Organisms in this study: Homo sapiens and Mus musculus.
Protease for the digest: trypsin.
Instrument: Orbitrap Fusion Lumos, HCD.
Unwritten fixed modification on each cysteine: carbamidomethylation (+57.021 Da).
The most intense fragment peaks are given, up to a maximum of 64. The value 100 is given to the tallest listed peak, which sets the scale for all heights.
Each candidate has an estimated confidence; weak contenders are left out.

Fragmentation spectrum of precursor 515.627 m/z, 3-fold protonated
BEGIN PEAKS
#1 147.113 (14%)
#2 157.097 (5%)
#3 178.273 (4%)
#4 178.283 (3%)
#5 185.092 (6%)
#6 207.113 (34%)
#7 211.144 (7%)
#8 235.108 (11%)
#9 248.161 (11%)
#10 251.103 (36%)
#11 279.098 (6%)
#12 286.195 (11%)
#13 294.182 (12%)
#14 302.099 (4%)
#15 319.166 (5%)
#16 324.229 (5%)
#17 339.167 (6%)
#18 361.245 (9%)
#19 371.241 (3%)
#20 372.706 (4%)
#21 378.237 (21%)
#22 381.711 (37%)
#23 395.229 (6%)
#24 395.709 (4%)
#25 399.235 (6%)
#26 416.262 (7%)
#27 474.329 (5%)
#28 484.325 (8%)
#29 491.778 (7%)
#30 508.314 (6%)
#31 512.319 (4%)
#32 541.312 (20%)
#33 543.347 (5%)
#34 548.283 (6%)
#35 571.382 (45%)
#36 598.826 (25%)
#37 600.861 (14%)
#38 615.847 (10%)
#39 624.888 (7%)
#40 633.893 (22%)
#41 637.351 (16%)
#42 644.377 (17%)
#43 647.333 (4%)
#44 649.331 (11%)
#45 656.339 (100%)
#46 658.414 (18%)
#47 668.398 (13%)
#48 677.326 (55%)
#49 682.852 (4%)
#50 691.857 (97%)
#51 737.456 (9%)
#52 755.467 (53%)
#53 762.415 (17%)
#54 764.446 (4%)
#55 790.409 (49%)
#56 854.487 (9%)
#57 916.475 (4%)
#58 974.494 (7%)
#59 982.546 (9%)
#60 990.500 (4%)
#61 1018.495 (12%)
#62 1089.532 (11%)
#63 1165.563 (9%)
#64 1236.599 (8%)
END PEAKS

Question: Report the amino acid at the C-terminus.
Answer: K, that is, lysine.

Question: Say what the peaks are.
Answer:
147.11: y(1)
248.16: y(2)
361.25: y(3)
474.33: y(4)
571.38: y(5)
286.20: y(5) 2+
658.41: y(6)
755.47: y(7)
378.24: y(7) 2+
633.89: y(11) 2+
279.10: b(2)
548.28: b(4)
677.33: b(5)
339.17: b(5) 2+
790.41: b(6)
395.71: b(6) 2+
974.49: b(8)
737.46: y(7)-H2O
624.89: y(11)-H2O 2+
251.10: a(2)
649.33: a(5)
762.42: a(6)
324.23: PLI internal
395.23: LPSP internal
399.24: LRE internal
508.31: PSPLI internal
512.32: LREL internal

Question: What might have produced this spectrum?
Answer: DYLRELPSPLITK, 99%